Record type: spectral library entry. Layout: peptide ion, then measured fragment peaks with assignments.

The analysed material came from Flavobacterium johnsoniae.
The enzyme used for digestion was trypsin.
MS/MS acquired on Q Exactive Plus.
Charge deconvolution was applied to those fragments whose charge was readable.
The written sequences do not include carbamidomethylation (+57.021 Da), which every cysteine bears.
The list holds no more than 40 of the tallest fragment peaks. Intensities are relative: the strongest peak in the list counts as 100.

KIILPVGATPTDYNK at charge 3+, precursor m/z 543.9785
737.347 : 100 = y6
176.020 : 50
758.414 : 50
129.102 : 43 = y1-H2O
845.445 : 37
468.356 : 35 = b4
721.496 : 32 = b7
258.022 : 28
128.107 : 25
379.710 : 24
136.076 : 19 = imm Y
792.536 : 18 = b8
327.976 : 18
225.124 : 16
932.481 : 15
661.365 : 15
215.139 : 14
1144.559 : 14 = y11-H2O
147.113 : 13 = y1
309.966 : 13
200.140 : 13
640.292 : 13 = y5
283.207 : 11 = b5²⁺
590.329 : 10
565.408 : 9 = b5
120.081 : 9
948.445 : 9 = y9-H2O
539.246 : 9 = y4
169.134 : 8 = b3-H2O²⁺
861.424 : 8
309.130 : 7
424.223 : 7 = y3
169.098 : 7
838.391 : 6 = y7
664.478 : 6 = b6
175.119 : 6
410.694 : 6 = y7-H2O²⁺
141.102 : 6
967.454 : 5
197.165 : 5
Certainty: 0.99